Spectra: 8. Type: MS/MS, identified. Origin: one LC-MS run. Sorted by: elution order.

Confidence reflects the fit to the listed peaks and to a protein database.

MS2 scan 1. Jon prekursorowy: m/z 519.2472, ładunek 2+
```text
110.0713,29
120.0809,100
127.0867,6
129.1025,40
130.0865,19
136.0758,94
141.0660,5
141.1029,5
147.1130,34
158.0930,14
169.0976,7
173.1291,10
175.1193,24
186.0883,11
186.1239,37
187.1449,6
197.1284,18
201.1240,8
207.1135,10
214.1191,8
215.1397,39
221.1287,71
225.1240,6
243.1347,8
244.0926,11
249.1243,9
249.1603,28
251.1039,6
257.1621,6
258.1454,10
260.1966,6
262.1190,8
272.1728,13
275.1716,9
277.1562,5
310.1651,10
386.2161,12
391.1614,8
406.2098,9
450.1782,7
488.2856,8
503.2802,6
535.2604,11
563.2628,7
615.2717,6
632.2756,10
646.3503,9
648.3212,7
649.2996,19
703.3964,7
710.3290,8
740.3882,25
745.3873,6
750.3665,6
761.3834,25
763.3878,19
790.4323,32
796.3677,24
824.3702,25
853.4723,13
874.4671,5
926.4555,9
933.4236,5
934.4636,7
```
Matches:
* NVNFIC(+57.02)DR, 0.95
Mass error: +3.7 ppm
Matched intensity: 22%
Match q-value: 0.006
Residues whose order the peaks leave open: N1-V2, C6-D7
Peak labels: 175.1193 y1 +R; 450.1782 y3 +C(+57.02)D; 563.2628 y4 +I; 710.3290 y5 +F; 824.3702 y6 +N; 214.1191 b2 +NV; 158.0930 y1-NH3; 186.1239 a2; 120.0809 imm F

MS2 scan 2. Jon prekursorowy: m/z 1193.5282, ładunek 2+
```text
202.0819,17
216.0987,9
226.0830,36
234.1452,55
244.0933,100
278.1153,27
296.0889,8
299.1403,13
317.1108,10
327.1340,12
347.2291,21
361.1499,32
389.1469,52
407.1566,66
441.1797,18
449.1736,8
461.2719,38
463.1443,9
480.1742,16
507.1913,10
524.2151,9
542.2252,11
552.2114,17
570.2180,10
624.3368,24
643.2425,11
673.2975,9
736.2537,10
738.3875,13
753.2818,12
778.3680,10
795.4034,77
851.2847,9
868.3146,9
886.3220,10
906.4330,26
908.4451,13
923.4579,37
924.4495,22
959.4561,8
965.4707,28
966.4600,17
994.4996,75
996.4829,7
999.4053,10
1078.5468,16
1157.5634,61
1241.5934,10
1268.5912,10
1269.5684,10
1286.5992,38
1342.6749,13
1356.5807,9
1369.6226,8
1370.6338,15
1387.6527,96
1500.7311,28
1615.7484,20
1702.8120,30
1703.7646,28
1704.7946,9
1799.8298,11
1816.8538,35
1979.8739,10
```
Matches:
* ENYYNSDITEYAQGNYNISK, 0.99
Mass error: +0.9 ppm
Matched intensity: 80%
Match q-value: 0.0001
Residues whose order the peaks leave open: E1-N2, S19-K20
Peak labels: 234.1452 y2 +SK; 347.2291 y3 +I; 461.2719 y4 +N; 624.3368 y5 +Y; 738.3875 y6 +N; 795.4034 y7 +G; 923.4579 y8 +Q; 994.4996 y9 +A; 1157.5634 y10 +Y; 1286.5992 y11 +E; 1387.6527 y12 +T; 1500.7311 y13 +I; 1615.7484 y14 +D; 1702.8120 y15 +S; 1816.8538 y16 +N; 1979.8739 y17 +Y; 244.0933 b2 +EN; 407.1566 b3 +Y; 570.2180 b4 +Y; 886.3220 b7 +NSD; 999.4053 b8 +I; 778.3680 y7-NH3; 906.4330 y8-NH3; 1268.5912 y11-H2O; 1269.5684 y11-NH3; 1369.6226 y12-H2O; 1370.6338 y12-NH3; 1799.8298 y16-NH3; 226.0830 b2-H2O; 389.1469 b3-H2O; 552.2114 b4-H2O; 753.2818 b6-H2O; 868.3146 b7-H2O; 216.0987 a2; 542.2252 a4; 202.0819 internal NS; 278.1153 internal NY; 299.1403 internal YY-CO; 317.1108 internal NSD; 327.1340 internal YY; 441.1797 internal NYY; 480.1742 internal YNSD

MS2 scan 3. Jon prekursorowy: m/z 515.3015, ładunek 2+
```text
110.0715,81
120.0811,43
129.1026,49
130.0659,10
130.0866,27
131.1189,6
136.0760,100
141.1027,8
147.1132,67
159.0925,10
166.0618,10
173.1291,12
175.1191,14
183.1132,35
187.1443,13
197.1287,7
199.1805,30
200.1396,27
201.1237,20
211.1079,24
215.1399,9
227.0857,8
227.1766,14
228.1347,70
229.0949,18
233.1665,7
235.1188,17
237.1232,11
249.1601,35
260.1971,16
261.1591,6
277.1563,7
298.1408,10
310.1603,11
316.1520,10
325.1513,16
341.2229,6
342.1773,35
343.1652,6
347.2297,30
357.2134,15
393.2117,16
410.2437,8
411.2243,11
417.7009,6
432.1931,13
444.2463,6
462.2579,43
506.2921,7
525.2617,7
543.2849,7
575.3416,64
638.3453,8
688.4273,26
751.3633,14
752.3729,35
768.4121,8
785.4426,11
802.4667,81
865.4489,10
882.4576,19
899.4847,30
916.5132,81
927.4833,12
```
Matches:
* INNLIDSIK, 0.99
Mass error: +1.8 ppm
Matched intensity: 58%
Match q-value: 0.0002
Residues whose order the peaks leave open: none
Peak labels: 147.1132 y1 +K; 260.1971 y2 +I; 347.2297 y3 +S; 462.2579 y4 +D; 575.3416 y5 +I; 688.4273 y6 +L; 802.4667 y7 +N; 916.5132 y8 +N; 228.1347 b2 +IN; 342.1773 b3 +N; 129.1026 y1-H2O; 130.0866 y1-NH3; 444.2463 y4-H2O; 785.4426 y7-NH3; 899.4847 y8-NH3; 211.1079 b2-NH3; 325.1513 b3-NH3; 200.1396 a2; 506.2921 precursor-H2O++; 173.1291 internal SI-CO; 183.1132 internal SI-H2O; 199.1805 internal LI-CO; 201.1237 internal SI; 227.1766 internal LI; 229.0949 internal NN; 298.1408 internal IDS-H2O; 316.1520 internal IDS

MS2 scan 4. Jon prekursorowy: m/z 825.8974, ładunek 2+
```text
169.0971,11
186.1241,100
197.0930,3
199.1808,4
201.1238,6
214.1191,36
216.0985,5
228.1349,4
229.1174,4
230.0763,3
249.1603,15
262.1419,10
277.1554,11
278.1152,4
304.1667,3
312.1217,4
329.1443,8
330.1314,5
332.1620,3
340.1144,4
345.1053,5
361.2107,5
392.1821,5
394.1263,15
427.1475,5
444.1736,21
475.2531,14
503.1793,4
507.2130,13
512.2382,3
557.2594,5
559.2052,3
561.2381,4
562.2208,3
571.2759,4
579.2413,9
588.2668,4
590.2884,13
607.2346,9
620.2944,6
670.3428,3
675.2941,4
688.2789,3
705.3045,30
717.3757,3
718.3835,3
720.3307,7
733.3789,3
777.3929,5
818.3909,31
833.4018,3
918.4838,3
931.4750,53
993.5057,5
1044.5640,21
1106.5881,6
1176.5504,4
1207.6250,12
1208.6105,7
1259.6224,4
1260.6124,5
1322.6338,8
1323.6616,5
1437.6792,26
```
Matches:
* NVDDYILIDDNVDK, 0.99
Mass error: +1.1 ppm
Matched intensity: 80%
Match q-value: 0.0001
Residues whose order the peaks leave open: N1-V2, D13-K14
Peak labels: 262.1419 y2 +DK; 361.2107 y3 +V; 475.2531 y4 +N; 590.2884 y5 +D; 705.3045 y6 +D; 818.3909 y7 +I; 931.4750 y8 +L; 1044.5640 y9 +I; 1207.6250 y10 +Y; 1322.6338 y11 +D; 1437.6792 y12 +D; 214.1191 b2 +NV; 329.1443 b3 +D; 444.1736 b4 +D; 607.2346 b5 +Y; 720.3307 b6 +I; 833.4018 b7 +L; 1176.5504 b10 +IDD; 688.2789 y6-NH3; 197.0930 b2-NH3; 312.1217 b3-NH3; 427.1475 b4-NH3; 186.1241 a2; 579.2413 a5; 201.1238 internal ID-CO; 229.1174 internal ID; 230.0763 internal DN; 249.1603 internal YI-CO; 277.1554 internal YI; 330.1314 internal VDD; 345.1053 internal DDN; 392.1821 internal DYI; 394.1263 internal DDY; 507.2130 internal DDYI

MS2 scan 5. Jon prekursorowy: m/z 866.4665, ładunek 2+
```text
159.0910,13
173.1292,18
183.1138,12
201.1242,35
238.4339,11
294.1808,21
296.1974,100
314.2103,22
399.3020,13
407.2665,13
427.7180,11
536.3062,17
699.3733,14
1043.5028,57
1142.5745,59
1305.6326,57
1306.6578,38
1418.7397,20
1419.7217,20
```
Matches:
* LSLLYVSEQYELFK, 0.99
Mass error: +3.1 ppm
Matched intensity: 81%
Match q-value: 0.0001
Residues whose order the peaks leave open: L1-S2, S7-Q9, F13-K14
Peak labels: 294.1808 y2 +FK; 407.2665 y3 +L; 536.3062 y4 +E; 699.3733 y5 +Y; 1043.5028 y8 +SEQ; 1142.5745 y9 +V; 1305.6326 y10 +Y; 1418.7397 y11 +L; 201.1242 b2 +LS; 314.2103 b3 +L; 183.1138 b2-H2O; 296.1974 b3-H2O; 173.1292 a2

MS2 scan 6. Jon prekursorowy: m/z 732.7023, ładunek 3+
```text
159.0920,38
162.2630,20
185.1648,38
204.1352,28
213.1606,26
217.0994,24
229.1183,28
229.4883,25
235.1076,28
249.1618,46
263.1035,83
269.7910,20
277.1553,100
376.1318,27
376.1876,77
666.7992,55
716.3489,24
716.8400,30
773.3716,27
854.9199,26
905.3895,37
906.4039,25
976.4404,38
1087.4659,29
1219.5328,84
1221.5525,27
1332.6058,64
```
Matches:
* FDLIYLVIDQANEDEDRK, 0.90
Mass error: +4.8 ppm
Matched intensity: 71%
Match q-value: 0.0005
Residues whose order the peaks leave open: F1-D2, I4-L6, D9-Q10, N12-K18
Peak labels: 905.3895 y7; 976.4404 y8 +A; 1219.5328 y10 +DQ; 1332.6058 y11 +I; 666.7992 y11++; 716.3489 y12++ +V; 263.1035 b2 +FD; 376.1876 b3 +L; 1087.4659 y9-NH3; 235.1076 a2; 185.1648 internal LV-CO; 213.1606 internal LV; 229.1183 internal DL; 249.1618 internal IY-CO; 277.1553 internal IY

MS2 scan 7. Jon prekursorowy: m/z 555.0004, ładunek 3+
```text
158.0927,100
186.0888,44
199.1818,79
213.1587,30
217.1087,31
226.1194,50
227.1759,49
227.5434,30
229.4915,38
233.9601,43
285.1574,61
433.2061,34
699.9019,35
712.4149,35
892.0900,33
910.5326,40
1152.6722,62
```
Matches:
* NAVLILETALHLVEK, 0.90
Mass error: +4.7 ppm
Matched intensity: 39%
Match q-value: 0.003
Residues whose order the peaks leave open: N1-A2, L6-E7, T8-K15
Peak labels: 910.5326 y8; 1152.6722 y10 +LE; 186.0888 b2 +NA; 285.1574 b3 +V; 158.0927 a2

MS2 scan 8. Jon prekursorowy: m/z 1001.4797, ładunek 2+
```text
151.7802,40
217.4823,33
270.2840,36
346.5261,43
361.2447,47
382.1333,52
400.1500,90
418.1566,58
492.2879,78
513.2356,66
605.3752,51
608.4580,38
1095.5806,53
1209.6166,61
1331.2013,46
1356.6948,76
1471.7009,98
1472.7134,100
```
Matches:
* DGSGTIDFNDFLDIMTIK, 0.90
Mass error: +2.4 ppm
Matched intensity: 73%
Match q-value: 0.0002
Residues whose order the peaks leave open: D1-T5, D10-D13, T16-K18
Peak labels: 361.2447 y3 +TIK; 492.2879 y4 +M; 605.3752 y5 +I; 1095.5806 y9; 1209.6166 y10 +N; 1356.6948 y11 +F; 1471.7009 y12 +D; 418.1566 b5; 400.1500 b5-H2O; 513.2356 b6-H2O; 1472.7134 y12 iso1

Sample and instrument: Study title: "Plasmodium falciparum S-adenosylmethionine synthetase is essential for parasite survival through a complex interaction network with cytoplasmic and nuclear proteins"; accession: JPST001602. Sample conditions: organism: Plasmodium falciparum; strain: NF54; extract: streptavidin pull-down of biotinylated proteins; method: nanoLC-MS/MS Orbitrap Exploris 480 DDA positive mode. The protease here was trypsin. Fragmentation = HCD.